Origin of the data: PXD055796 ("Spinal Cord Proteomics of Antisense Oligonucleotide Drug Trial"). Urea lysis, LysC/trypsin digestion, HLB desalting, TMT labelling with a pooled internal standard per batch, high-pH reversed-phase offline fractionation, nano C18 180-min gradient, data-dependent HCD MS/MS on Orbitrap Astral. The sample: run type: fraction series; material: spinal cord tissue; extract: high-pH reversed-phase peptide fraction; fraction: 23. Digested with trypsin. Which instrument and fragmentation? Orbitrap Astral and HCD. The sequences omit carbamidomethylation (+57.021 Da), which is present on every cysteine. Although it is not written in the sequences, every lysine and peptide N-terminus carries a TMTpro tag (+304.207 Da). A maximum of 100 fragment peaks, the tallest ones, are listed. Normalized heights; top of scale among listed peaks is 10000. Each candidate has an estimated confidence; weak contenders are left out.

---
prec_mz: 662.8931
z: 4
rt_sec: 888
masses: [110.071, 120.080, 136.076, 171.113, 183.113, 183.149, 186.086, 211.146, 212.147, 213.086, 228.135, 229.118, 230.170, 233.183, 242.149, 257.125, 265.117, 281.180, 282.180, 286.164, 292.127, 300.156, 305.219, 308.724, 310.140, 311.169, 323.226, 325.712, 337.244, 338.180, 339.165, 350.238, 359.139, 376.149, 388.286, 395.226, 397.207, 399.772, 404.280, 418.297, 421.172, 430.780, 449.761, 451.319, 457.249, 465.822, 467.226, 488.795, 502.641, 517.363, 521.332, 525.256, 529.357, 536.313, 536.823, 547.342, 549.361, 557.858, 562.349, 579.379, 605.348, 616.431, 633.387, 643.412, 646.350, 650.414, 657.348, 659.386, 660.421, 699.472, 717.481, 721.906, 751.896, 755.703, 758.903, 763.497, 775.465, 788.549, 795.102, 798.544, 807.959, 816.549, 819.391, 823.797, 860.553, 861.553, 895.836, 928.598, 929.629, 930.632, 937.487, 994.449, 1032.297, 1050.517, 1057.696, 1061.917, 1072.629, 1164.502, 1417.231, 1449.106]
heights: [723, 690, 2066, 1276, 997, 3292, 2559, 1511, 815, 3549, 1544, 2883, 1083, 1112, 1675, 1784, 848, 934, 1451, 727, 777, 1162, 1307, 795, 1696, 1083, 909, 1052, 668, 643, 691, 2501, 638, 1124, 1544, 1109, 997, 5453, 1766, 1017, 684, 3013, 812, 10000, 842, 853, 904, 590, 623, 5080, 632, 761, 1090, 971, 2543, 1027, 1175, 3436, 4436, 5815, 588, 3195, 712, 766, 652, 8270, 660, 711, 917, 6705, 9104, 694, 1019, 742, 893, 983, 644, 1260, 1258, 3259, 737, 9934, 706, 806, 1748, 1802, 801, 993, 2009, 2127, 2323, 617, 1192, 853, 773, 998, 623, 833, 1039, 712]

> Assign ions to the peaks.
451.319 y1, 579.379 y2, 650.414 y3, 325.712 y3(2+), 763.497 y4, 860.553 y5, 430.780 y5(2+), 1072.629 y7, 536.823 y7(2+), 404.280 b1, 517.363 b2, 616.431 b3, 717.481 b4, 816.549 b5, 929.629 b6, 1057.696 b7, 562.349 y2-17, 633.387 y3-17, 699.472 b4-18, 798.544 b5-18, 788.549 a5, 171.113 internal AV, 186.086 internal QG, 213.086 internal PD, 228.135 internal GAV, 229.118 internal VE, 242.149 internal IQ, 257.125 internal QGA, 282.180 internal PIA, 300.156 internal AVE, 310.140 internal PDP, 376.149 internal YPD, 397.207 internal DPIA, 136.076 imm(Y), 861.553 y5 isotope, 930.632 b6 isotope

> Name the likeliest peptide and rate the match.
VLVTVIQGAVEYPDPIAQK, probability 99%

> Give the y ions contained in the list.
y1, y2, y3, y4, y5 and y7.

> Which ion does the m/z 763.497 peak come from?
For m/z 763.497, the assignment is y4: the last 4 residues (IAQK), charge 1+.